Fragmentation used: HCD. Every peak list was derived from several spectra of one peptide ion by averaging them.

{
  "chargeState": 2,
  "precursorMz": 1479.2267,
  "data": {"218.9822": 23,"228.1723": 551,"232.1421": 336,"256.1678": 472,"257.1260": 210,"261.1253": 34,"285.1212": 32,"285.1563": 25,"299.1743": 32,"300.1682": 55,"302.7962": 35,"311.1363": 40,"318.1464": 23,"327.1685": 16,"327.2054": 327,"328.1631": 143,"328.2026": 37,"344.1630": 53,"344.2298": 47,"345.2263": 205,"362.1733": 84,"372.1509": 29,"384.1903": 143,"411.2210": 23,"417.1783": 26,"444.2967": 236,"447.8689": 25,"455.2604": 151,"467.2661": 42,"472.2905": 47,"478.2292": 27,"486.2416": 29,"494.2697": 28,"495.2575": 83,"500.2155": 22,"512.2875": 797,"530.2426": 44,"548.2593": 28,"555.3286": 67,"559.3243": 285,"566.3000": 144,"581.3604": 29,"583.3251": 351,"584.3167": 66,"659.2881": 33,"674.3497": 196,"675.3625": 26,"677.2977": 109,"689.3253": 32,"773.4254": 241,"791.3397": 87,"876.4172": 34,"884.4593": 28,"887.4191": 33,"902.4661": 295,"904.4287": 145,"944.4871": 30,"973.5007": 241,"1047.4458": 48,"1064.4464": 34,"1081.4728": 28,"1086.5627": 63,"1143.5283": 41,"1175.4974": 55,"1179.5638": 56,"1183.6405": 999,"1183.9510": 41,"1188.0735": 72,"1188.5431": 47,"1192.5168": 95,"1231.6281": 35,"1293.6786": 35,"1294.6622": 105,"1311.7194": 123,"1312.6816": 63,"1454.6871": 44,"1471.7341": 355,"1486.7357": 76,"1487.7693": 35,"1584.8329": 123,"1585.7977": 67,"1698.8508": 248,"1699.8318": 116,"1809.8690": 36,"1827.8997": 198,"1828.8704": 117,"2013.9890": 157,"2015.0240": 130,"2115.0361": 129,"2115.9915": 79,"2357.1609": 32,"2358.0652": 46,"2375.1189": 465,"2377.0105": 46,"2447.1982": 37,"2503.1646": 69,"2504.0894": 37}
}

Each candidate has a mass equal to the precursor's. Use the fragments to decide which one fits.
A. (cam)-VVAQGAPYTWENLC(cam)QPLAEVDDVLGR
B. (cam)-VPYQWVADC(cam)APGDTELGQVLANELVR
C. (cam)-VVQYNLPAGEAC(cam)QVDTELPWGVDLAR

Candidate A.

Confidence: 99%
Interpreted peaks: 228.1723 a2; 232.1421 y2; 256.1678 b2; 257.1260 internal AQG; 261.1253 internal PY; 299.1743 internal VAQ; 327.2054 b3; 328.1631 internal AQGA; 328.2026 y3-NH3; 344.1630 internal PYT-H2O; 345.2263 y3; 362.1733 internal PYT; 411.2210 internal PLAE; 417.1783 internal TWE; 444.2967 y4; 455.2604 b4; 494.2697 b5-H2O; 495.2575 b5-NH3; 512.2875 b5; 548.2593 internal PYTW; 555.3286 a6; 559.3243 y5; 566.3000 b6-NH3; 583.3251 b6; 674.3497 y6; 675.3625 y6 isotope; 677.2977 internal PYTWE; 773.4254 y7; 791.3397 internal PYTWEN; 884.4593 y8-H2O; 902.4661 y8; 944.4871 b9; 973.5007 y9; 1179.5638 y20-NH3^2+; 1183.6405 y11; 1188.0735 y20^2+; 1293.6786 y12-H2O; 1294.6622 y12-NH3; 1454.6871 y13-NH3; 1471.7341 y13; 1486.7357 b13; 1584.8329 y14; 1698.8508 y15; 1699.8318 y15 isotope; 1809.8690 y16-H2O; 1827.8997 y16; 2013.9890 y17; 2015.0240 y17 isotope; 2115.0361 y18; 2357.1609 y20-H2O; 2375.1189 y20